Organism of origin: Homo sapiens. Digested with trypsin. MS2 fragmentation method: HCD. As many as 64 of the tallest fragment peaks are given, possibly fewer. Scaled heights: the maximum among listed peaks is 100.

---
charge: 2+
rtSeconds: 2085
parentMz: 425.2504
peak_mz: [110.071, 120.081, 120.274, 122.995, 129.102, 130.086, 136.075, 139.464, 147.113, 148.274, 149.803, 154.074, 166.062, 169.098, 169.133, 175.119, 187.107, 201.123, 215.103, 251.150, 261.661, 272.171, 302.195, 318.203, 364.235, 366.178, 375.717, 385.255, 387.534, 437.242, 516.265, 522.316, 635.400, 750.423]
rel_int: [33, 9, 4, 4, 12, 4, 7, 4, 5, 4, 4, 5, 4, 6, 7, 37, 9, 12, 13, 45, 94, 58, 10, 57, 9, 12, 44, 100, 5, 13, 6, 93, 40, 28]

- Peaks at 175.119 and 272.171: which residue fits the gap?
  Measured gap 97.052 versus residue mass 97.053: a match to proline (P).

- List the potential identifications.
  VDLHLPR
Match confidence: very likely, 90%

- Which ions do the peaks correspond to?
  385.255 y3, 261.661 y4^2+, 522.316 y4, 272.171 y2, 318.203 y5^2+, 251.150 int LH, 375.717 y6^2+, 635.400 y5, 175.119 y1, 110.071 imm. H, 750.423 y6, 215.103 b2, 366.178 int DLH, 187.107 a2, 364.235 int LHL

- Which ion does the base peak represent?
  You are looking at y3 at m/z 385.255, which corresponds to the last 3 residues (LPR), charge 1+.